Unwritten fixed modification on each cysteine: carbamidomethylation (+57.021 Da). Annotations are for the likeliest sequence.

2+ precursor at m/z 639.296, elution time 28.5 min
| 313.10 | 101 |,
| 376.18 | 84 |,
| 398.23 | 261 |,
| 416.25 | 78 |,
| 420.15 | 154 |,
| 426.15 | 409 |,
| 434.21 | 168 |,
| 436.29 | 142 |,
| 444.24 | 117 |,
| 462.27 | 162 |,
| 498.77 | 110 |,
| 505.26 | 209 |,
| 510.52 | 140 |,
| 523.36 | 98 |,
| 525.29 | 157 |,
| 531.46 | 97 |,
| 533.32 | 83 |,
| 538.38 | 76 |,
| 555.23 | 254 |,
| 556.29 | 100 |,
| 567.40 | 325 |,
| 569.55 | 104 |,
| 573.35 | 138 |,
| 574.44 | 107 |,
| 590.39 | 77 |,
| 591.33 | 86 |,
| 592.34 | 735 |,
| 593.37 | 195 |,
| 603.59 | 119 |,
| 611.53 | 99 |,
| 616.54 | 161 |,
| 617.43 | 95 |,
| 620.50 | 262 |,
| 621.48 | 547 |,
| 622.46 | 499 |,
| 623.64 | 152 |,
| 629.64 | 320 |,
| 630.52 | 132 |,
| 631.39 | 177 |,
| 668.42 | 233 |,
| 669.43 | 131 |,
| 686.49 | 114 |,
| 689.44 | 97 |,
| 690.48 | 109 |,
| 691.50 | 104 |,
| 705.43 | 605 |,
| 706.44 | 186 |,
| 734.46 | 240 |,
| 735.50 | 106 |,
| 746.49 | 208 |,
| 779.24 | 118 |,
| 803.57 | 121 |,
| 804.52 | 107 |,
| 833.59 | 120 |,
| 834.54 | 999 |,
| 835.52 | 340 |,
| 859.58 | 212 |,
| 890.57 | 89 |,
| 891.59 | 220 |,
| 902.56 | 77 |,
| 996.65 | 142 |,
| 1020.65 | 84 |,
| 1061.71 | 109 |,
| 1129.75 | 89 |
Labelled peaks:
* 376.18 = y3
* 505.26 = y4
* 592.34 = y5
* 705.43 = y6
* 834.54 = y7
* 1061.71 = y9
* 531.46 = y9++
* 444.24 = b4
* 573.35 = b5
* 686.49 = b6
* 902.56 = b8
* 313.10 = b3-H2O
* 426.15 = b4-H2O
* 555.23 = b5-H2O
* 668.42 = b6-H2O
* 416.25 = a4
* 593.37 = y5 isotope
* 669.43 = b6-H2O isotope
* 706.44 = y6 isotope
* 835.52 = y7 isotope
Sequence: ESNIELSENDK
Match probability: 0.99
Other possibilities: -
PTMs: none
Calculated mass: 1276.5783 Da
Share of listed intensity explained: 42%
Bond coverage: 6 of 10
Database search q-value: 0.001
From protein: DNA 3'-5' helicase (TS59_0844, A0AAE2EID3)
Position in protein: 129-139
Stretches of unproven order: E1-S2, N3-I4, N9-K11

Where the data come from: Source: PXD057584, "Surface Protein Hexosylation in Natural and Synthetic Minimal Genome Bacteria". Species listed for the study: Mycoplasmoides genitalium G37 and Mycoplasma mycoides subsp. capri str. GM12. Stationary-phase cells grown in SP4 with maltose, PBS-washed, osmotically lysed, membranes pelleted at 36,000 x g; Rapigest, reduction/alkylation, trypsin/Lys-C digest, C18 cleanup; nanoLC C18 on Orbitrap Velos Pro, top-18 CID DDA. Sample conditions: strain: JCVI-Syn3A; material: membrane-enriched cell fraction; genotype: synthetic minimal genome; medium: SP4 medium with 3 mg/mL maltose; time: stationary phase; extract: trypsin/Lys-C digest, C18 cleanup. Enzyme: trypsin. Source instrument: LTQ Orbitrap Velos Pro. Fragments were measured at unit resolution, so match them within 0.5 m/z.